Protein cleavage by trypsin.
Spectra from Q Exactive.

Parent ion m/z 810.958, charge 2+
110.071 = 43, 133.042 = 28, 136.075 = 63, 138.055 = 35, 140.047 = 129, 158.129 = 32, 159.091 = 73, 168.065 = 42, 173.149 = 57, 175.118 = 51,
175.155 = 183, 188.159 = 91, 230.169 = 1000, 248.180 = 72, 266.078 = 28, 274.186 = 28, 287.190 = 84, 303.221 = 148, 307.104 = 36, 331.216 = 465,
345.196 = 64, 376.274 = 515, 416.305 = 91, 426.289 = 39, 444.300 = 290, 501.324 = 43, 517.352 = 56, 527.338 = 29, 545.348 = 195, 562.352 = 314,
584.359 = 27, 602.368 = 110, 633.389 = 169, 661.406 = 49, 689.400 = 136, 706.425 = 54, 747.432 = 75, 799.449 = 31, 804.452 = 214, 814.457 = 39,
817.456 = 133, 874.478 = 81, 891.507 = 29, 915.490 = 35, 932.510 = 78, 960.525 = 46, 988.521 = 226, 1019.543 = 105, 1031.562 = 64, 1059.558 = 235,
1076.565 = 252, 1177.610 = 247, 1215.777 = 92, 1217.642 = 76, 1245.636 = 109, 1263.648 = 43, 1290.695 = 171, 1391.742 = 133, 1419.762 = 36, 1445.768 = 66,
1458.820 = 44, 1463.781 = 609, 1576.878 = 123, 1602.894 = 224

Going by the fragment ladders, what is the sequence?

Since the precursor at m/z 810.958 has charge 2+, its neutral mass is 1619.901 Da.

y fragments, read from the C-terminus, starting with one water and one proton (19.018):
y1 376.274: +357.256 = K(+229.16)
y2 562.352: +186.078 = W
y3 633.389: +71.037 = A
y4 747.432: +114.043 = N
y5 804.452: +57.020 = G
y6 932.510: +128.058 = Q
y7 1019.543: +87.033 = S
y8 1076.565: +57.022 = G
y9 1177.610: +101.045 = T
y10 1290.695: +113.085 = L/I
Going from the last y ion to the whole peptide (MH+): 330.21 = T with the terminal +229.16

b ions, from the N-terminus, starting at a proton (1.007):
b1 331.216: +330.209 = T with the terminal +229.16
b2 444.300: +113.084 = L/I
b3 545.348: +101.048 = T
b4 602.368: +57.020 = G
b5 689.400: +87.032 = S
b6 817.456: +128.056 = Q
b7 874.478: +57.022 = G
b8 988.521: +114.043 = N
b9 1059.558: +71.037 = A
b10 1245.636: +186.078 = W
Final b -> MH+ less water: 357.26 = K(+229.16)

Answer: the peptide is (+229.16)-TLTGSQGNAWK(+229.16), with calculated mass 1619.904 Da. The masses do not tell L from I, so that choice is not read from the ladders.

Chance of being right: 99%
Explained peaks:
immonium W	159.091
tag ion	230.169
a1	303.221
b1	331.216
y1	376.274
a2	416.305
b2-H2O	426.289
b2	444.300
a3	517.352
b3-H2O	527.338
b3	545.348
y2	562.352
b4-H2O	584.359
b4	602.368
y3	633.389
a5	661.406
b5	689.400
y4	747.432
b6-H2O	799.449
y5	804.452
b6	817.456
b7	874.478
y6-NH3	915.490
y6	932.510
a8	960.525
b8	988.521
y7	1019.543
a9	1031.562
b9	1059.558
y8	1076.565
y9	1177.610
a10	1217.642
b10	1245.636
y10	1290.695